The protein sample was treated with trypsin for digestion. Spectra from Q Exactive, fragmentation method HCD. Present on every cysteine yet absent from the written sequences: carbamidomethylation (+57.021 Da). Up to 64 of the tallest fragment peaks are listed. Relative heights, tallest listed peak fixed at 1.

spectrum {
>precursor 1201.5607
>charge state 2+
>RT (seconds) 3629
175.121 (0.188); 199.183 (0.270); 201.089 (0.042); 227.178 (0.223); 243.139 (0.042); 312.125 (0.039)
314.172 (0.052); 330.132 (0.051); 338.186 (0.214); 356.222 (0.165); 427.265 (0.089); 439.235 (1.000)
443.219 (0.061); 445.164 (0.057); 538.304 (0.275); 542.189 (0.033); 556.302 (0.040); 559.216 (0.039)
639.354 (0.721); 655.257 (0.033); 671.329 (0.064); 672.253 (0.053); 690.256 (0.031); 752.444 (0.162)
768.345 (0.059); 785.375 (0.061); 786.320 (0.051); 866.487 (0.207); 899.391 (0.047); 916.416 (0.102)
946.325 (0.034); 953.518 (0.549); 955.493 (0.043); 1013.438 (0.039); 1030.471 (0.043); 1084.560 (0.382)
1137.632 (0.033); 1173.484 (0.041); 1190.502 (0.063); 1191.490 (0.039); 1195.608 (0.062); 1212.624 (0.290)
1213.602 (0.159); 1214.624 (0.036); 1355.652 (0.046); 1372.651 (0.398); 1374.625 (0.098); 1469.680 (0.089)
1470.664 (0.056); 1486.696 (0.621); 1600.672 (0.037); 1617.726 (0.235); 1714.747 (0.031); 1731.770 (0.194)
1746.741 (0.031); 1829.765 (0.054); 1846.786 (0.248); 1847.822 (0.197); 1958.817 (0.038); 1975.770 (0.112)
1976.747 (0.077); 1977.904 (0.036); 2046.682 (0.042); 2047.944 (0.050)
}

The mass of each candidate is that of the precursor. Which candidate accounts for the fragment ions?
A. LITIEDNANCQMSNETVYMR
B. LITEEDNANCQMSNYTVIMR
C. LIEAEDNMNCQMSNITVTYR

Choose C, LIEAEDNMNCQMSNITVTYR. Matched b and y fragment ions: 2 for A, 2 for B and 23 for C.

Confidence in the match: confident
Fragment matches: 175.12 -> y1+ +R; 338.19 -> y2+ +Y; 439.24 -> y3+ +T; 538.30 -> y4+ +V; 639.35 -> y5+ +T; 752.44 -> y6+ +I; 866.49 -> y7+ +N; 953.52 -> y8+ +S; 1084.56 -> y9+ +M; 1212.62 -> y10+ +Q; 1372.65 -> y11+ +C; 1486.70 -> y12+ +N; 1617.73 -> y13+ +M; 1731.77 -> y14+ +N; 1846.79 -> y15+ +D; 227.18 -> b2+ +LI; 356.22 -> b3+ +E; 427.27 -> b4+ +A; 556.30 -> b5+ +E; 671.33 -> b6+ +D; 785.38 -> b7+ +N; 916.42 -> b8+ +M; 1030.47 -> b9+ +N; 1190.50 -> b10+ +C; 1195.61 -> y10-NH3+; 1469.68 -> y12-NH3+; 1714.75 -> y14-NH3+; 1829.77 -> y15-NH3+; 1958.82 -> y16-NH3+; 768.35 -> b7-NH3+; 899.39 -> b8-NH3+; 1013.44 -> b9-NH3+; 1173.48 -> b10-NH3+; 1746.74 -> b15-NH3+; 199.18 -> a2+; 201.09 -> internal EA; 243.14 -> internal IE; 312.13 -> internal EAE-H2O; 314.17 -> internal IEA; 330.13 -> internal EAE; 443.22 -> internal IEAE; 445.16 -> internal EAED